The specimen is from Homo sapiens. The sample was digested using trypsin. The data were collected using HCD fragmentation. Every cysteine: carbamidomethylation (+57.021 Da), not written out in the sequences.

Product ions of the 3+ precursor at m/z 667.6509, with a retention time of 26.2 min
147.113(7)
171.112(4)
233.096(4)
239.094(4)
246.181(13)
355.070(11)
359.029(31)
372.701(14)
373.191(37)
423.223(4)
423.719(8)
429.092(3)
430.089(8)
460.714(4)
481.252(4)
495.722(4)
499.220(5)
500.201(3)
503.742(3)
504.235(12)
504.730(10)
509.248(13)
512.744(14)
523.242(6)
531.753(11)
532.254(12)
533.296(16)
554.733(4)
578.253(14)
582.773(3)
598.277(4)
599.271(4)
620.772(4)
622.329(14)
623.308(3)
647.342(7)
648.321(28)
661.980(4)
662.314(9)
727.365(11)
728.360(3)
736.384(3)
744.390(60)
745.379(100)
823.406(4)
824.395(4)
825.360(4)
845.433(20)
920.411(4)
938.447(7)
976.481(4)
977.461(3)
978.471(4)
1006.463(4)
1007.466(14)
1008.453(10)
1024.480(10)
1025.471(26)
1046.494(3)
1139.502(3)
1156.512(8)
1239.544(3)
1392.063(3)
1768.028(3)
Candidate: LGNSHINSN[Deamidated]SMTPNGTEVK [0.85]; or LGNSHIN[Deamidated]SNSMTPNGTEVK [0.10]
Mods: deamidation on N9; Precursor error: +2.0 ppm; Intensity explained: 49%; Bonds covered: 13 of 18; Measured neutral mass: 1999.931 Da; Stretches of unproven order: L1-G2, N3-H5, G15-E17
Fragment annotation, taking the likeliest candidate: y1 = 147.113, y2 = 246.181, y5 = 533.296, y6 = 647.342, y7 = 744.390, y7^2+ = 372.701, y8 = 845.433, y8^2+ = 423.223, y9 = 976.481, y10^2+ = 532.254, b2 = 171.112, b5 = 509.248, b6 = 622.329, b7 = 736.384, b8 = 823.406, b9 = 938.447, b10 = 1025.471, b11 = 1156.512, y7-NH3 = 727.365, y10-NH3 = 1046.494, b9-H2O = 920.411, b9-H2O^2+ = 460.714, b10-H2O = 1007.466, b10-NH3 = 1008.453, b10-H2O^2+ = 504.235, b10-NH3^2+ = 504.730, b12-H2O = 1239.544, b12-NH3^2+ = 620.772, a5 = 481.252, prec-NH3^3+ = 661.980, int(MT) = 233.096, prec-NH3^3+ M+1 = 662.314